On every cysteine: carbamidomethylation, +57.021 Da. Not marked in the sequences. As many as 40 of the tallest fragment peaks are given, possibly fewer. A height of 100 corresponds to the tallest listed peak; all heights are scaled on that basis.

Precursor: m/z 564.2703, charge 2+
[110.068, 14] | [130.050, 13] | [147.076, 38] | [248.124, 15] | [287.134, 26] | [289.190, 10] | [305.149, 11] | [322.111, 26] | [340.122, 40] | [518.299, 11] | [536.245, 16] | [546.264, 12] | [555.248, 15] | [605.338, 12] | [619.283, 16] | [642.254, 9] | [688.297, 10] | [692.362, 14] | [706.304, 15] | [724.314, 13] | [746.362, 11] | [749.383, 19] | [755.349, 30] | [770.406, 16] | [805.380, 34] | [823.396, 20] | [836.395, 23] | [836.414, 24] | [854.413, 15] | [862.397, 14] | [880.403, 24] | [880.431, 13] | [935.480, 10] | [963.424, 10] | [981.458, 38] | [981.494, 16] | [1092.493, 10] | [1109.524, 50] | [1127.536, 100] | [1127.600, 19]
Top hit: SDHPVTSVGTQ
Certainty: secure
Mods: none | Chemical formula: C46H74N14O19 | Calculated mass: 1126.5255 Da | Share of listed intensity explained: 59%
Assigned peaks:
[110.068, 14] none | [130.050, 13] y1-NH3 | [147.076, 38] y1 | [248.124, 15] y2 | [287.134, 26] y3-H2O | [289.190, 10] none | [305.149, 11] y3 | [322.111, 26] b3-H2O | [340.122, 40] b3 | [518.299, 11] none | [536.245, 16] b5 | [546.264, 12] none | [555.248, 15] parent-H2O^2 | [605.338, 12] none | [619.283, 16] b6-H2O | [642.254, 9] none | [688.297, 10] none | [692.362, 14] none | [706.304, 15] b7-H2O | [724.314, 13] b7 | [746.362, 11] none | [749.383, 19] none | [755.349, 30] none | [770.406, 16] y8-H2O | [805.380, 34] b8-H2O | [823.396, 20] b8 | [836.395, 23] none | [836.414, 24] none | [854.413, 15] none | [862.397, 14] b9-H2O | [880.403, 24] b9 | [880.431, 13] none | [935.480, 10] none | [963.424, 10] none | [981.458, 38] b10 | [981.494, 16] none | [1092.493, 10] none | [1109.524, 50] none | [1127.536, 100] parent | [1127.600, 19] none

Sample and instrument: Sample conditions: organism: Mycobacterium bovis BCG; medium: Sauton medium; extract: SDS-PAGE gel band, in-gel trypsin digest. Digest: trypsin. What were the spectra measured on? TripleTOF 5600.